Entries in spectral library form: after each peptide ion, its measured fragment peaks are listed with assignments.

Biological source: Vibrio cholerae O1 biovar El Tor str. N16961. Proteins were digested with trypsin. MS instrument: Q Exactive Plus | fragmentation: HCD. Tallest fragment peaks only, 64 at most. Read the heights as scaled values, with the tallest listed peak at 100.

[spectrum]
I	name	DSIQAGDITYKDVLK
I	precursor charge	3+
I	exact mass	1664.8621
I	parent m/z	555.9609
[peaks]
[1223.661]=10
[1222.676]=12 "y11"
[1151.628]=24 "y10"
[979.571]=10 "y8"
[975.444]=12
[963.475]=12
[953.498]=15
[911.456]=17
[866.496]=60 "y7"
[801.411]=13
[765.449]=34 "y6"
[753.387]=100
[720.390]=14
[675.867]=10 "y12^2+"
[667.355]=53 "y12-NH3^2+"
[666.861]=23 "y12-H2O^2+"
[657.320]=10
[652.340]=68
[611.836]=28 "y11^2+"
[602.386]=17 "y5"
[595.319]=23
[576.317]=19 "y10^2+"
[530.329]=26
[490.293]=11 "y8^2+"
[474.291]=14 "y4"
[456.282]=10 "y4-H2O"
[440.216]=10
[414.271]=23
[409.217]=21
[359.264]=17 "y3"
[355.121]=14
[354.139]=11
[333.191]=34
[329.181]=15 "int SIQ"
[298.138]=28 "b3-H2O"
[288.202]=80
[270.144]=16
[260.196]=20 "y2"
[244.092]=20 "int AGD"
[242.149]=24
[235.106]=15
[230.113]=15
[229.154]=15
[226.118]=11
[215.138]=11
[203.066]=26 "b2"
[201.123]=18
[175.118]=26
[175.071]=32 "a2"
[173.128]=39
[172.108]=11
[156.076]=10
[155.081]=13
[147.112]=58 "y1"
[136.075]=17 "Imm-Y"
[131.118]=12
[130.086]=35 "y1-NH3"
[130.050]=12
[129.102]=70 "y1-H2O"
[129.065]=11
[120.081]=17
[119.081]=15
[110.071]=14
[101.071]=22 "Imm-Q"
Assignment confidence: almost certain, 99%

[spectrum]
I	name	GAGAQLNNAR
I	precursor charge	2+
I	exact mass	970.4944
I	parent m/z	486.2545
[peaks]
[843.437]=42 "y8"
[826.410]=5 "y8-NH3"
[786.417]=16 "y7"
[782.377]=5
[771.473]=5
[715.381]=81 "y6"
[698.357]=29 "y6-NH3"
[697.369]=5
[693.298]=5
[681.329]=4
[680.338]=2
[587.323]=100 "y5"
[580.280]=2
[570.299]=4 "y5-NH3"
[561.340]=6
[474.240]=65 "y4"
[457.211]=6 "y4-NH3"
[440.187]=3
[423.293]=2
[410.201]=3
[385.180]=4 "b5"
[373.206]=2
[371.238]=2
[368.155]=2 "b5-NH3"
[360.197]=12 "y3"
[350.144]=4
[349.686]=2
[349.189]=11
[343.168]=3 "y3-NH3"
[340.159]=4
[325.185]=4
[324.228]=2
[300.128]=2 "int NNA"
[297.118]=10
[257.123]=26 "b4"
[246.154]=9 "y2"
[239.113]=5 "b4-H2O"
[234.143]=4
[229.129]=26 "y2-NH3"
[212.102]=9
[207.111]=2
[202.082]=4
[200.101]=10 "int AQ"
[197.127]=6
[186.086]=49 "b3"
[185.055]=4
[183.148]=5
[183.076]=2
[175.118]=18 "y1"
[171.075]=2
[161.091]=3
[158.092]=2 "a3"
[155.081]=14
[147.113]=6
[147.075]=2
[143.080]=2
[141.066]=8
[136.075]=4
[129.102]=8
[129.065]=39 "b2"
[127.086]=2
[116.070]=4
[113.070]=2
[101.071]=51 "a2"
Assignment confidence: almost certain, 99%